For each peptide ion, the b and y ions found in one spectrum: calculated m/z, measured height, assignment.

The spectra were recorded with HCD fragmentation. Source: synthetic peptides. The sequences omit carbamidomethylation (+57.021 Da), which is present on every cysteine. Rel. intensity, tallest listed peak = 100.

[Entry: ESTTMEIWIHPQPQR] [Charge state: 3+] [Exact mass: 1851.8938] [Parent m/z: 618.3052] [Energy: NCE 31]
#Ion m/z,Int.,ion
175.119,16,y1
217.082,8,b2
313.174,6,y5++
381.704,28,y6++
400.230,13,y3
438.246,7,y7++
528.289,4,y4
531.286,29,y8++
587.828,35,y9++
625.342,100,y5
652.349,46,y10++
717.869,41,y11++
762.401,63,y6
768.393,20,y12++
818.917,13,y13++
862.433,5,y14++
875.485,23,y7
1061.564,15,y8
1174.648,3,y9
1303.691,2,y10

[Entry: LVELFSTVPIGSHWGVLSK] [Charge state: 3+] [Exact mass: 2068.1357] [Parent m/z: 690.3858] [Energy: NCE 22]
#Ion m/z,Int.,ion
147.113,13,y1
213.160,39,b2
342.202,28,b3
455.286,12,b4
590.827,30,y11++
640.362,16,y12++
734.401,60,y14++
807.936,69,y15++
864.478,30,y16++
928.999,100,y17++
970.510,15,y9
1180.647,22,y11

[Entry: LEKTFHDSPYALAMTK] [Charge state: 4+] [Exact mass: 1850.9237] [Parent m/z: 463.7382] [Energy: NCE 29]
#Ion m/z,Int.,ion
147.113,28,y1
186.118,1,b3++
225.623,5,y4++
243.134,27,b2
248.160,50,y2
282.165,10,y5++
379.201,39,y3
436.219,2,b7++
450.238,100,y4
479.735,40,b8++
528.261,35,b9++
563.322,42,y5
609.793,32,b10++
634.359,23,y6
645.312,28,b11++
958.463,9,b8